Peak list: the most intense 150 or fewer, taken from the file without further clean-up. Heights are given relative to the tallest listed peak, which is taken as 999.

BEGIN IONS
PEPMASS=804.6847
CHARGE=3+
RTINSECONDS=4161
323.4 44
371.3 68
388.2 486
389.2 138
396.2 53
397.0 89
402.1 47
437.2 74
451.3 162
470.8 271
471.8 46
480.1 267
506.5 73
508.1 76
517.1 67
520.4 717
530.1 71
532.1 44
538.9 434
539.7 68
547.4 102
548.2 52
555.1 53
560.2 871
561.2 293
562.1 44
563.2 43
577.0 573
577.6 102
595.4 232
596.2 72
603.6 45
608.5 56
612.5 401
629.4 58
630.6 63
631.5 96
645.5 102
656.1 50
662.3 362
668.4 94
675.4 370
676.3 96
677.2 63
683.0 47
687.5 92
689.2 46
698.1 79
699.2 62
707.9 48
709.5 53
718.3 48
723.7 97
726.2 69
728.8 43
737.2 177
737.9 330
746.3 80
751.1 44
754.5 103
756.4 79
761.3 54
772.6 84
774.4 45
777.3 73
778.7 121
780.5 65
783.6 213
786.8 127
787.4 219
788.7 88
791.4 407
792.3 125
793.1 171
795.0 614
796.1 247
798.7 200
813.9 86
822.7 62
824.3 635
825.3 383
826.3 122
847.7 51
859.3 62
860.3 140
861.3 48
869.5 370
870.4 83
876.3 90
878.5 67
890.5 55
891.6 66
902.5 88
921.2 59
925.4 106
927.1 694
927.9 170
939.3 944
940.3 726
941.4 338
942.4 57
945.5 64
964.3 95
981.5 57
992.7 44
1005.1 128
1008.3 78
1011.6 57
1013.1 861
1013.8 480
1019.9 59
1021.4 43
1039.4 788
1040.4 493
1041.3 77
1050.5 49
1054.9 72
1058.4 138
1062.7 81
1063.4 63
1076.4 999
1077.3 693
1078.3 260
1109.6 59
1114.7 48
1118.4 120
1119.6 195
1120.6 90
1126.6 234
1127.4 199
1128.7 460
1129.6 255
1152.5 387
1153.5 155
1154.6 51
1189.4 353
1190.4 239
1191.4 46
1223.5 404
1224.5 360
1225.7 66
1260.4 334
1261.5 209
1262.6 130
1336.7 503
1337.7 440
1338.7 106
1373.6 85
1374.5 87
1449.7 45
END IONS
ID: (+304.21)-NQDEC(+45.99)VIALHDC(+45.99)N(+0.98)GDVNR
Posterior probability: 95%
Molecular formula: C89[13C]7H155N27[15N]2O35S4 | Theoretical neutral mass: 2411.0299 Da | Error: +1.0 ppm | Backbone bonds with an ion: 14 of 17 | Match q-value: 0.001 | From protein: Ubiquitin-associated protein 2-like (UBAP2L, Q14157) | Location: 64-81 | Taxon: Homo sapiens | Neutral mass: 2411.032 Da | Residues the ladder does not order: N1-Q2, C5-V6, G14-D15
Annotation: y3 388.2, y5 560.2, y6 675.4, y7 824.3, y8 939.3, y9 1076.4, y9^2+ 538.9, y10 1189.4, y10^2+ 595.4, y11 1260.4, y12 1373.6, y12^2+ 687.5, y15^2+ 876.3, b2 547.4, b3 662.3, b4 791.4, b6 1039.4, b7 1152.5, b8 1223.5, b9 1336.7, b11^2+ 795.0, b12^2+ 869.5, b13^2+ 927.1, b15^2+ 1013.1, b16^2+ 1062.7, b17^2+ 1119.6, y9-H2O 1058.4, b6-H2O 1021.4, b12-H2O^2+ 860.3, b10^2+ or y13^2+ 737.2, precursor-H2O^3+ 798.7, y3 isotope 389.2, y5 isotope 561.2, y6 isotope 676.3, b4 isotope 792.3, y7 isotope 825.3, b6 isotope 1040.4, y9 isotope 1077.3, b7 isotope 1153.5, y10 isotope 1190.4, b8 isotope 1224.5, y11 isotope 1261.5, b9 isotope 1337.7, y12 isotope 1374.5

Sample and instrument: Sampled organism(s): Homo sapiens. Experimental condition: strain: neuroblastoma cell line expressing inducible ALK-BirA*; material: cells; extract: streptavidin pull-down of biotinylated proteins. Protease: trypsin. MS instrument: Orbitrap Fusion Lumos | fragmentation: CID. The fragment scans are low resolution (about ±0.5 m/z).